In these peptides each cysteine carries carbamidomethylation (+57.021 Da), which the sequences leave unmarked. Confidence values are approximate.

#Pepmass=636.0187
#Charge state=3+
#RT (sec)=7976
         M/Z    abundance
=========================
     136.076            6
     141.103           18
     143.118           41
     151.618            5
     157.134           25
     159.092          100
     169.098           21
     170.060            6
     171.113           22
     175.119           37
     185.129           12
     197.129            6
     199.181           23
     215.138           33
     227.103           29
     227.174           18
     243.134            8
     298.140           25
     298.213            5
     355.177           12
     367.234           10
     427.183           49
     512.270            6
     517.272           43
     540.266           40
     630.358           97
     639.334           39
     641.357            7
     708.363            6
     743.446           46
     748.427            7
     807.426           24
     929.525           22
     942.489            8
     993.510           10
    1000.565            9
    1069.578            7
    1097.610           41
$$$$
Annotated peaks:
141.103 int. PA-CO
143.118 a(2)
159.092 imm W
169.098 int. PA
171.113 b(2)
175.119 y(1)
197.129 int. VP
199.181 int. IL-CO
215.138 int. EI-CO
227.103 int. PE
227.174 int. IL
243.134 int. EI
298.140 int. PEA
355.177 int. PAW
427.183 int. PEAE
517.272 y(4)
540.266 int. PEAEI
630.358 y(5)
639.334 int. PEAEIV
743.446 y(6)
929.525 y(7)
1000.565 y(8)
1097.610 y(9)
Candidate sequences:
* AVPEAEIVPAWILNLDR, near certain, 99%
Chemical formula: C88H140N22O25
Theoretical neutral mass: 1905.0360 Da
Precursor error: -0.9 ppm
Matched intensity: 84%
Backbone bonds with an ion: 8 of 16
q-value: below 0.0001
Organism: Paracoccus denitrificans

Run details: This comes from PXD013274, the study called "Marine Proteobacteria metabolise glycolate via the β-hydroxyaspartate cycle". The material is from Paracoccus denitrificans PD1222. Sample conditions: strain: PD1222; material: cells; time: mid-exponential phase; extract: SDS lysate, tryptic peptides (SP3). Proteolysis was carried out with trypsin. The mass spectrometer was Q Exactive.